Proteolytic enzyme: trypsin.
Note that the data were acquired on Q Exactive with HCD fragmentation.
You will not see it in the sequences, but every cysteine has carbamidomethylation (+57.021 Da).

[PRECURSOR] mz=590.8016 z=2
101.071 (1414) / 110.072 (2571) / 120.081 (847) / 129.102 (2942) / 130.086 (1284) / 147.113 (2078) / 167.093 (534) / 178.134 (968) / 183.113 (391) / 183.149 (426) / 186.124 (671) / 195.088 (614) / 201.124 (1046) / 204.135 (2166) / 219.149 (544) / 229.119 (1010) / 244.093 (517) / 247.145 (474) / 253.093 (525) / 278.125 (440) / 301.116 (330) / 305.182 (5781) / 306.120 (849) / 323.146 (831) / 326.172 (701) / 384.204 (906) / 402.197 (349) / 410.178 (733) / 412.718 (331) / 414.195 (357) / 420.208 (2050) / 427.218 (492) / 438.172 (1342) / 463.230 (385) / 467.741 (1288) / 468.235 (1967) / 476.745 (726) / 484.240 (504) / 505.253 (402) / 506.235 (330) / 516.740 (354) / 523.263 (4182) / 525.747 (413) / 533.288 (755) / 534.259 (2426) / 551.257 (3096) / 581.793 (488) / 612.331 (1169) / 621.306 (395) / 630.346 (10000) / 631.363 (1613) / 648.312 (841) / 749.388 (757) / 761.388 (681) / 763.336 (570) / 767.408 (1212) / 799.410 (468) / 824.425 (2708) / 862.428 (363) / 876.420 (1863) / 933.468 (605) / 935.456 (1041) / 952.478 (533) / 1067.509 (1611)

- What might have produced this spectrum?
  IDQGHPIDTGK
P(correct): 0.99

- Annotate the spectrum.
    147.113 y1
  204.135 y2
  305.182 y3
  420.208 y4
  533.288 y5
  630.346 y6
  767.408 y7
  384.204 y7^2
  824.425 y8
  412.718 y8^2
  952.478 y9
  476.745 y9^2
  1067.509 y10
  534.259 y10^2
  229.119 b2
  414.195 b4
  551.257 b5
  648.312 b6
  761.388 b7
  876.420 b8
  129.102 y1-18
  130.086 y1-17
  186.124 y2-18
  402.197 y4-18
  612.331 y6-18
  749.388 y7-18
  935.456 y9-17
  467.741 y9-18^2
  468.235 y9-17^2
  525.747 y10-17^2
  201.124 a2
  523.263 a5
  581.793 parent-18^2
  167.093 internal GH-28
  195.088 internal GH
  244.093 internal DQ
  301.116 internal DQG
  323.146 internal QGH
  326.172 internal PID
  427.218 internal PIDT
  438.172 internal DQGH
  463.230 internal HPID
  484.240 internal PIDTG
  101.071 immonium Q
  110.072 immonium H